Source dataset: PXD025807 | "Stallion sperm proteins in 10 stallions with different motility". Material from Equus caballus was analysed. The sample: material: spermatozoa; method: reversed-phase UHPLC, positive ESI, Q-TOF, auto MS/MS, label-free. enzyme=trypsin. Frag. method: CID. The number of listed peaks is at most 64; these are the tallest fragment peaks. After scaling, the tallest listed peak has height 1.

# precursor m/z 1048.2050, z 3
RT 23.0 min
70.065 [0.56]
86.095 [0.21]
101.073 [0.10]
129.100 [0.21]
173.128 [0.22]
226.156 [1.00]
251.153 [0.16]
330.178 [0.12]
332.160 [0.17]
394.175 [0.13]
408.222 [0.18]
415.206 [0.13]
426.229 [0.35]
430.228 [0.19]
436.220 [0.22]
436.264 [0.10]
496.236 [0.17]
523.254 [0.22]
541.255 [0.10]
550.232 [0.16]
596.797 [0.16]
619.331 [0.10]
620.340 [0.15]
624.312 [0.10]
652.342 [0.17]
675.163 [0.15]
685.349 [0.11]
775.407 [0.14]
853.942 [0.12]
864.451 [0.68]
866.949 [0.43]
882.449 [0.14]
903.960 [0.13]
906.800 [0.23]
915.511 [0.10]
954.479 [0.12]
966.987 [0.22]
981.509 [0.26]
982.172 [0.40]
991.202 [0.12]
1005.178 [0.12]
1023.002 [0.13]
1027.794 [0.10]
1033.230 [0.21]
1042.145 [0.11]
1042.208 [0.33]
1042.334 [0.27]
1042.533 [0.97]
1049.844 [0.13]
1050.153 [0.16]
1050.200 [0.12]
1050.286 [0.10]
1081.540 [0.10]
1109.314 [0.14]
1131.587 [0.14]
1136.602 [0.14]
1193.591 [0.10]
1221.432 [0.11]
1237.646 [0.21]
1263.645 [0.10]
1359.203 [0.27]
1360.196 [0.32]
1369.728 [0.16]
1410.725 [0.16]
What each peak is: 70.065 (imm(P)), 86.095 (imm(L/I)), 226.156 (int PK), 408.222 (b4-H2O), 426.229 (b4), 430.228 (int TQLS), 596.797 (b11-H2O++), 619.331 (y12++), 620.340 (y6), 652.342 (b6-H2O), 864.451 (y8), 866.949 (y17++), 882.449 (b8), 903.960 (b17++), 966.987 (y19++), 981.509 (b9), 1042.208 (p-H2O+++), 1042.533 (p-NH3+++), 1081.540 (y21++), 1131.587 (b22-NH3++), 1136.602 (y11), 1193.591 (b11-NH3), 1237.646 (y12), 1359.203 (y26++), 1360.196 (b26-H2O++), 1410.725 (b13)
Call: EAPKPFPDVTQLSPSPDVTSGKPFLTSSGR, 0.90
Formula: C140H220N36O46
Share of listed intensity explained: 57%
Bond coverage: 10 of 29
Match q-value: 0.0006